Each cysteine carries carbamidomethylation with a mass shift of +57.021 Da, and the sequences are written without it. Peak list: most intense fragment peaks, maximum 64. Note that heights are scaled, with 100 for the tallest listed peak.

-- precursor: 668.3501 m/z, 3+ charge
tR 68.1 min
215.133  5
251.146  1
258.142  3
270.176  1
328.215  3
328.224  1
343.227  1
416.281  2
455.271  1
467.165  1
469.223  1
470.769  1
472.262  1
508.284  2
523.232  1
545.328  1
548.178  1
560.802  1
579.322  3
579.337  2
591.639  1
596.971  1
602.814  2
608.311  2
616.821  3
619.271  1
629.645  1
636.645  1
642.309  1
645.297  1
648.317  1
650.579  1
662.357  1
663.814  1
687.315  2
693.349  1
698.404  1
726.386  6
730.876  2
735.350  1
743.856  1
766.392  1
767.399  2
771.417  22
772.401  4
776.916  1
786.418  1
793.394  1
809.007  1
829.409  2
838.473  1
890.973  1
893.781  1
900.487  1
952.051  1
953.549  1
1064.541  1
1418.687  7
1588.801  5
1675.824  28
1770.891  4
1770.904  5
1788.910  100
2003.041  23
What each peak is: 258.142 internal LSG, 328.224 b3, 416.281 y4, 470.769 b9(2+), 545.328 y5, 596.971 y16(3+), 616.821 b11(2+), 662.357 prec-H2O(3+), 766.392 y13(2+), 771.417 y7, 829.409 y15-H2O(2+), 1418.687 y12, 1588.801 y14, 1675.824 y15, 1770.904 y16-H2O, 1788.910 y16, 2003.041 prec
Call: TILSGIHAFYEPEELVGK, secure, 99%
Mods: none
Precursor error: -6.3 ppm
Matched intensity: 72%
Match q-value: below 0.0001
Order not shown by the fragments: T1-I2, H7-F9, Y10-E11, P12-E13, L15-K18

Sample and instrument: Peptides were produced with trypsin as the protease.